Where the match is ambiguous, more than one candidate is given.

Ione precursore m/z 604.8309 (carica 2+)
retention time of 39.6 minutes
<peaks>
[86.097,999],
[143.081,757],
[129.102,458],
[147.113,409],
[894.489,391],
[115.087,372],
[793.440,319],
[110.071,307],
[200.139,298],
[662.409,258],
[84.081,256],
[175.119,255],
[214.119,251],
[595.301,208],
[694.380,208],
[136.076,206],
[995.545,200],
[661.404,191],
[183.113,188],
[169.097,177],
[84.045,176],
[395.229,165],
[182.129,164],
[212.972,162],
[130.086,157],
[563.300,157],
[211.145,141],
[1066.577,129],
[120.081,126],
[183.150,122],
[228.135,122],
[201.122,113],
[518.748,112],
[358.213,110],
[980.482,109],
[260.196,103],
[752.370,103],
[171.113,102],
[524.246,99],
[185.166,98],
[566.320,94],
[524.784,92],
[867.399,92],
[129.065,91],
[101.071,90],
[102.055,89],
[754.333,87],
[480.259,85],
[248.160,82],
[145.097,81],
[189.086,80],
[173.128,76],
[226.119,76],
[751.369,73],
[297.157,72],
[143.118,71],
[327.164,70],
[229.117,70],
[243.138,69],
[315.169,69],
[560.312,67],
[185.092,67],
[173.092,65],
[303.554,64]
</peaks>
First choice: AAATTVQE[+14.0157]YLK (90%)
Molecular formula: C54H89N13O18
Matched intensity: 61%
Backbone bonds with an ion: 8 of 10
From protein: Villin-1 (VIL1, Q3SZP7)
Species: Bos taurus
Neutral mass: 1207.647 Da
Residues the ladder does not order: E8-Y9
Fragment assignments:
<peaks>
[86.097,999] [imm. L/I],
[143.081,757] [b2],
[129.102,458] [y1-H2O],
[147.113,409] [y1],
[894.489,391] [y7],
[115.087,372] [a2],
[793.440,319] [y6],
[110.071,307] [none],
[200.139,298] [int. VQ-CO],
[662.409,258] [none],
[84.081,256] [imm. K-NH3],
[175.119,255] [none],
[214.119,251] [b3],
[595.301,208] [none],
[694.380,208] [y5],
[136.076,206] [imm. Y],
[995.545,200] [y8],
[661.404,191] [none],
[183.113,188] [int. TV-H2O],
[169.097,177] [none],
[84.045,176] [imm. Q-NH3],
[395.229,165] [none],
[182.129,164] [none],
[212.972,162] [none],
[130.086,157] [y1-NH3],
[563.300,157] [none],
[211.145,141] [none],
[1066.577,129] [y9],
[120.081,126] [none],
[183.150,122] [none],
[228.135,122] [int. VQ],
[201.122,113] [int. TV],
[518.748,112] [none],
[358.213,110] [none],
[980.482,109] [none],
[260.196,103] [y2],
[752.370,103] [none],
[171.113,102] [none],
[524.246,99] [none],
[185.166,98] [none],
[566.320,94] [y4],
[524.784,92] [y9-H2O 2+],
[867.399,92] [none],
[129.065,91] [none],
[101.071,90] [imm. Q],
[102.055,89] [none],
[754.333,87] [none],
[480.259,85] [none],
[248.160,82] [none],
[145.097,81] [int. AT-CO],
[189.086,80] [none],
[173.128,76] [int. TV-CO],
[226.119,76] [none],
[751.369,73] [none],
[297.157,72] [b4-H2O],
[143.118,71] [none],
[327.164,70] [none],
[229.117,70] [none],
[243.138,69] [none],
[315.169,69] [b4],
[560.312,67] [y10-H2O 2+],
[185.092,67] [none],
[173.092,65] [int. AT],
[303.554,64] [none]
</peaks>

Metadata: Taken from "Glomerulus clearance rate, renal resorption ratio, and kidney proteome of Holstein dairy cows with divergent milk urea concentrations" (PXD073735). This one is from Bos taurus. Conditions of this sample: strain: German Holstein; material: kidney cortex and medulla; medium: total mixed ration, 15% crude protein. The digest was prepared with trypsin. Mass spectrometer used: Q Exactive HF.